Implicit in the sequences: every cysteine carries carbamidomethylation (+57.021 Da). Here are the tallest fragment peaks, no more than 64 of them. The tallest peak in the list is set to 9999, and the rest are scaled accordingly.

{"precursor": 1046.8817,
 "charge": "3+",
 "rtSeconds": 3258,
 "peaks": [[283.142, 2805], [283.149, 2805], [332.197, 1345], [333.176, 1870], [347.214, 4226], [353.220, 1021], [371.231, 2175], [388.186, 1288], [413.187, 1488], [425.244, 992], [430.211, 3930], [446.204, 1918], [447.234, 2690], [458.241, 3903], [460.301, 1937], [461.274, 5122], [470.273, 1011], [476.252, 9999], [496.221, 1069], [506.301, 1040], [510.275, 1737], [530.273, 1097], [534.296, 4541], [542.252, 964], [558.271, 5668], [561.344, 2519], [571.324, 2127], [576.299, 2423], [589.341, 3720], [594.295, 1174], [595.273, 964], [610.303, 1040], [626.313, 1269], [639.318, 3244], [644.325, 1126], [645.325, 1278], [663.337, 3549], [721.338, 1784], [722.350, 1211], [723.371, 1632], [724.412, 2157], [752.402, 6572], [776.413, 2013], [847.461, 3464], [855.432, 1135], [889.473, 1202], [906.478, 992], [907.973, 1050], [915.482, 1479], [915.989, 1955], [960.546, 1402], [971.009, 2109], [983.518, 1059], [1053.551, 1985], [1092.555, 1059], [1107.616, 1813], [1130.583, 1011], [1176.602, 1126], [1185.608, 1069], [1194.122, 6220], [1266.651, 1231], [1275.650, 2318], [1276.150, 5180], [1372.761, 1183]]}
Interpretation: FAKEIYPGQFQPSLCHKFIALSDKEGK
Estimated confidence: firm, 98%
PTMs: only the fixed ones; Formula: C145H220N36O40S; Monoisotopic mass: 3137.6008 Da; Precursor mass error: +7.1 ppm; Bonds covered: 15 of 26; Protein: NAD-dependent protein deacetylase sirtuin-1 (SIRT1, Q96EB6); Protein positions: 312-338; Species: Homo sapiens
Marked peaks: 333.176: y3 | 461.274: y4 | 576.299: y5 | 663.337: y6 | 776.413: y7 | 847.461: y8 | 960.546: y9 | 1107.616: y10 | 1372.761: y12 | 915.482: y16(2+) | 1194.122: y21(2+) | 1275.650: y22(2+) | 347.214: b3 | 476.252: b4 | 589.341: b5 | 752.402: b6 | 906.478: b8 | 645.325: y6-18 | 971.009: y17-17(2+) | 1185.608: y21-17(2+) | 1266.651: y22-18(2+) | 458.241: b4-18 | 571.324: b5-18 | 561.344: a5 | 283.142: internal-PGQ | 332.197: internal-FIA | 353.220: internal-KEI-18 | 371.231: internal-KEI | 430.211: internal-PGQF | 446.204: internal-YPGQ | 534.296: internal-KEIY | 558.271: internal-PGQFQ | 595.273: internal-PSLCH | 915.989: y16(2+)+i | 1276.150: y22(2+)+i

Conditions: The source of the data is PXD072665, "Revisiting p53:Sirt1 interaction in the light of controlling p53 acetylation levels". The sample was prepared from Homo sapiens. Experimental condition: material: recombinant Sirt1; treatment: DSBU cross-linking; extract: AspN and trypsin digest. The proteins were cleaved with trypsin.